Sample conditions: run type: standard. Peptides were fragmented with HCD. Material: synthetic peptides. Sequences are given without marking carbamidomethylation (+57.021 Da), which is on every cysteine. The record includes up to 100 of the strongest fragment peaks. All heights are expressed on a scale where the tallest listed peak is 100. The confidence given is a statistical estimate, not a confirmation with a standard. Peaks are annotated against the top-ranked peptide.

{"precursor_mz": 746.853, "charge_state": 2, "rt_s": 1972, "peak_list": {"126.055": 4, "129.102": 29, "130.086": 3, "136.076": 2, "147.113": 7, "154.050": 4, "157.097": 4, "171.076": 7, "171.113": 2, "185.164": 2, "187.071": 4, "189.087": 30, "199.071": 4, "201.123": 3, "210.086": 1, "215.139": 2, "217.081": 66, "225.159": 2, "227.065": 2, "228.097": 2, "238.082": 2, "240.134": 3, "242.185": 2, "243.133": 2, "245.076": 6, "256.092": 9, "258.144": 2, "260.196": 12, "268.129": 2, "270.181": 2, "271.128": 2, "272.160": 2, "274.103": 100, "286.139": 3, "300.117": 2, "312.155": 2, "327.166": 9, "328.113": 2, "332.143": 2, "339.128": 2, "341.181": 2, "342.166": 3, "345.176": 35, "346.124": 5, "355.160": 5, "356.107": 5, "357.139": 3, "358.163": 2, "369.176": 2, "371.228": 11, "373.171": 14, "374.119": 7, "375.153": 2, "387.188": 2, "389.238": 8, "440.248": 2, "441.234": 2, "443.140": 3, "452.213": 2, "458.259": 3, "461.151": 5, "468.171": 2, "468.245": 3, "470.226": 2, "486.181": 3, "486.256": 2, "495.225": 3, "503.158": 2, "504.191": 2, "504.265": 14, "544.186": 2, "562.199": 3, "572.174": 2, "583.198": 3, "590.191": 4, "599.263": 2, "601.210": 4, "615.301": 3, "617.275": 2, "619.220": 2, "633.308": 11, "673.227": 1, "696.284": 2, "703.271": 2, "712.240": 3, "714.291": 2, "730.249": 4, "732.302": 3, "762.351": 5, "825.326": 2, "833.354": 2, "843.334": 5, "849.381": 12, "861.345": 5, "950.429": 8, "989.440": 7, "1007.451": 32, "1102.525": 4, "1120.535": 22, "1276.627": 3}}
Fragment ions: {"y1": 147.113, "y2": 260.196, "y3": 389.238, "y4": 504.265, "y5": 633.308, "y6": 762.351, "y7": 849.381, "y8": 950.429, "y9": 1007.451, "y10": 1120.535, "y12": 1276.627, "b2": 217.081, "b3": 274.103, "b4": 373.171, "b5": 486.256, "b10": 989.440, "y1-H2O": 129.102, "y1-NH3": 130.086, "y2-H2O": 242.185, "y3-H2O": 371.228, "y5-H2O": 615.301, "y9-H2O++": 495.225, "y10-H2O": 1102.525, "b2-H2O": 199.071, "b3-H2O": 256.092, "b4-H2O": 355.160, "b5-H2O": 468.245, "a2": 189.087, "a4": 345.176, "a5": 458.259, "internal GV": 157.097, "internal LG": 171.113, "internal EG": 187.071, "internal EL-CO": 215.139, "internal ED-H2O": 227.065, "internal EL": 243.133, "internal ED": 245.076, "internal EGV-H2O": 268.129, "internal GVL": 270.181, "internal LGT": 272.160, "internal EGV": 286.139, "internal SEE-H2O": 328.113, "internal SEE": 346.124, "internal EED-H2O": 356.107, "internal DEL": 358.163, "internal EED": 374.119, "internal GTSE": 375.153, "internal SEED": 461.151, "internal EEDE": 503.158}
Best hit: SEGVLGTSEEDELK - near certain
Molecular formula: C61H101N15O28
Calculated monoisotopic mass: 1491.6940 Da